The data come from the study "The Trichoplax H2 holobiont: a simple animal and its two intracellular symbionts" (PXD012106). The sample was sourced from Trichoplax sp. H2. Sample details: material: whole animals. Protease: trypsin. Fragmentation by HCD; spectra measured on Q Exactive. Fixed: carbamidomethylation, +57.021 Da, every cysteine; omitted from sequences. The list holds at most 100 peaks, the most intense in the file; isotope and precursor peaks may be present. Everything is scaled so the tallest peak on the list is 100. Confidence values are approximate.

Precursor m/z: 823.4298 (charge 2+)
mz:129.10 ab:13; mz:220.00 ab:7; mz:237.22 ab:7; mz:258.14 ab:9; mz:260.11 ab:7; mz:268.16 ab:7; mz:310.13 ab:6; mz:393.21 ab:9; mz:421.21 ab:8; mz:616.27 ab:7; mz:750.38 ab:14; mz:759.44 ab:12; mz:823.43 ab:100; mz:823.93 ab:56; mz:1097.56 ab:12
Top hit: SLGYKPEERPNEVK [90%]
Chemical formula: C72H116N20O24
Calculated mass: 1644.8471 Da
Backbone bonds with an ion: 4 of 13
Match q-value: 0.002
From protein: Thioredoxin domain-containing protein (TRIADDRAFT_53799, B3RQ72)
Labelled peaks: 129.10 -> y1-H2O; 258.14 -> b3; 393.21 -> a4; 421.21 -> b4; 750.38 -> b13(2+); 823.43 -> prec(2+); 823.93 -> prec(2+) 13C; 1097.56 -> y9